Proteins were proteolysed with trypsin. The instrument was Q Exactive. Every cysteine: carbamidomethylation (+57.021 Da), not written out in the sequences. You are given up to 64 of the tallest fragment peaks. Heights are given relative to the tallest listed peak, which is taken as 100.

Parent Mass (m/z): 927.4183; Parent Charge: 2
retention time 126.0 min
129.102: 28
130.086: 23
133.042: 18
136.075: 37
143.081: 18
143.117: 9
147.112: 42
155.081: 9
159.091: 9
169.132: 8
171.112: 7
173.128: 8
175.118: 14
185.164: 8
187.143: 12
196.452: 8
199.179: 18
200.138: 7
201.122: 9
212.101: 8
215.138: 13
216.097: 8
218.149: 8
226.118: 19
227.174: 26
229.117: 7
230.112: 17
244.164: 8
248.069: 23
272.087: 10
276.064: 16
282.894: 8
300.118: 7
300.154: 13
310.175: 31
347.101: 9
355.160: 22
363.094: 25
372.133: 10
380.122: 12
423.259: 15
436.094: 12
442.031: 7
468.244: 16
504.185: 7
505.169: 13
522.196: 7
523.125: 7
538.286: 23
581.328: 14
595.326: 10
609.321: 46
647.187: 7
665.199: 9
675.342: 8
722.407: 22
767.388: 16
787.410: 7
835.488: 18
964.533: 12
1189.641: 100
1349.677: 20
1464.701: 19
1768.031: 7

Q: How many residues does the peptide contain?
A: Length: 16 residues.

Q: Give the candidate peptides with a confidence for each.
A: AASCDCPQELIADLYK - 0.90

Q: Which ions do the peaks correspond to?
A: y1 (147.112), y2 (310.175), y3 (423.259), y4 (538.286), y5 (609.321), y6 (722.407), y7 (835.488), y8 (964.533), y10 (1189.641), y10++ (595.326), y11 (1349.677), y11++ (675.342), y12 (1464.701), b2 (143.081), b3 (230.112), b5 (505.169), b6 (665.199), y1-H2O (129.102), y1-NH3 (130.086), b3-H2O (212.101), b4-H2O (372.133), b6-H2O (647.187), int(LI-CO) (199.179), int(DL-CO) (201.122), int(PQ) (226.118), int(LI) (227.174), int(DL) (229.117), int(SC) (248.069), int(CD) (276.064), int(IAD) (300.154), int(PQE) (355.160), int(SCD) (363.094), int(CDC) (436.094), int(PQEL) (468.244), int(SCDC) (523.125), int(PQELI) (581.328), imm. C(cam) (133.042), imm. Y (136.075)

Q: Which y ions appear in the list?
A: y1, y2, y3, y4, y5, y6, y7, y8, y10, y11 and y12.

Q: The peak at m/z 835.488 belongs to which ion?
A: The ion observed at m/z 835.488 is y7. It represents the last 7 residues (LIADLYK), charge 1+.

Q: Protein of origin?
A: RNA helicase (IFIH1, A0A671Y2L6), residues 231 to 246.

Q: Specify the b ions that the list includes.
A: b2, b3, b5 and b6.